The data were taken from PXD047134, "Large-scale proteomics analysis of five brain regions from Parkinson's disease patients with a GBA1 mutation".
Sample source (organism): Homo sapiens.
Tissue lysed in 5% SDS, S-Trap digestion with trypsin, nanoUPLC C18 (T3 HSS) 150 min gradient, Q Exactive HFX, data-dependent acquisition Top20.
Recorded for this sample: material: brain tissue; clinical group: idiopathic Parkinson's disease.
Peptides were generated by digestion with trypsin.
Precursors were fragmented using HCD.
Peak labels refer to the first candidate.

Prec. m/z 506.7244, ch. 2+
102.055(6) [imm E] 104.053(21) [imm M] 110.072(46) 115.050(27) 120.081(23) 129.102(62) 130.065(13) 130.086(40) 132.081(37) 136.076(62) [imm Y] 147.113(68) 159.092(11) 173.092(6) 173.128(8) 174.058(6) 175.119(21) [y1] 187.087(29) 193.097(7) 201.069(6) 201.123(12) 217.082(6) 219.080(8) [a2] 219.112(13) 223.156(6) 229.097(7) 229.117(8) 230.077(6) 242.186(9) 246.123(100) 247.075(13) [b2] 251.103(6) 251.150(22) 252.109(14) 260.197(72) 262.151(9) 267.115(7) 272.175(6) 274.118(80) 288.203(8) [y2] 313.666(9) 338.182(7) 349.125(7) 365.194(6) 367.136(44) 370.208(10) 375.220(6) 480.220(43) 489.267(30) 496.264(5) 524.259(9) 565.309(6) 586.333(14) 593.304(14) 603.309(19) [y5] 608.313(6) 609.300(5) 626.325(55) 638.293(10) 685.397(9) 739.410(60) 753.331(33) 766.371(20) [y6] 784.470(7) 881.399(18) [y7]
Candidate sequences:
1. MDYGEELR - fairly high
Elemental formula: C42H65N11O16S
Error: +1.1 ppm
Bonds covered: 5 of 7
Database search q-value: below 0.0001
Protein: Synaptotagmin-11 (SYT11, Q9BT88)
Protein positions: 126-133
Protein's organism: Homo sapiens
Stretches of unproven order: G4-E6
Likely also present: SWLHNDLK (2+), giving y1 147.113, y2 260.197, b2 274.118, y4 489.267, b4 524.259, y5 626.325, y6 739.410, b6 753.331